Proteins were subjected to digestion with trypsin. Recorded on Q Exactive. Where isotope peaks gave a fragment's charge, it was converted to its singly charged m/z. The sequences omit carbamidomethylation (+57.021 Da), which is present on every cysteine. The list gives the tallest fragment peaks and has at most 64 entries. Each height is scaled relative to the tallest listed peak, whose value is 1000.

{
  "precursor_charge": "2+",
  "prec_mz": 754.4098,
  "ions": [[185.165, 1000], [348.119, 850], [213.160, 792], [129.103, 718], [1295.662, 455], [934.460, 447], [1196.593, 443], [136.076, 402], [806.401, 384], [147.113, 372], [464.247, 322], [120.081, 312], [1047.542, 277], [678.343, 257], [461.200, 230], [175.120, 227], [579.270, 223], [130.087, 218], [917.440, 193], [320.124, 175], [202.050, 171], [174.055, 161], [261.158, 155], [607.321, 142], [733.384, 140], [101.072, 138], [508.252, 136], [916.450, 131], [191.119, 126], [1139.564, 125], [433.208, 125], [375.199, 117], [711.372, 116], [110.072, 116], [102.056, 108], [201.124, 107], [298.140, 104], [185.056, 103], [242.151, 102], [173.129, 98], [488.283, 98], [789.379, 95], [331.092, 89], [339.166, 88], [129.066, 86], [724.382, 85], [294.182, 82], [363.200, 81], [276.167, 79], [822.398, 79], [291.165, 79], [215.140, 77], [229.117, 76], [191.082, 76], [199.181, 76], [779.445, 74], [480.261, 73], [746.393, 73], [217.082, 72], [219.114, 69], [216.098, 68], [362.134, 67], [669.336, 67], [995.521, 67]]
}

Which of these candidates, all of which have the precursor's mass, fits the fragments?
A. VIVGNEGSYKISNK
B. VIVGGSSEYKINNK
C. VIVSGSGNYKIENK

Option: B; peptide: VIVGGSSEYKINNK.

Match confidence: firm
Assigned peaks:
102.056,E immonium
129.103,y1-H2O
130.087,y1-NH3
136.076,Y immonium
147.113,y1
185.165,a2
213.160,b2
261.158,y2
375.199,y3
488.283,y4
711.372,b8-H2O
779.445,y6
995.521,y8
1139.564,y10
1196.593,y11
1295.662,y12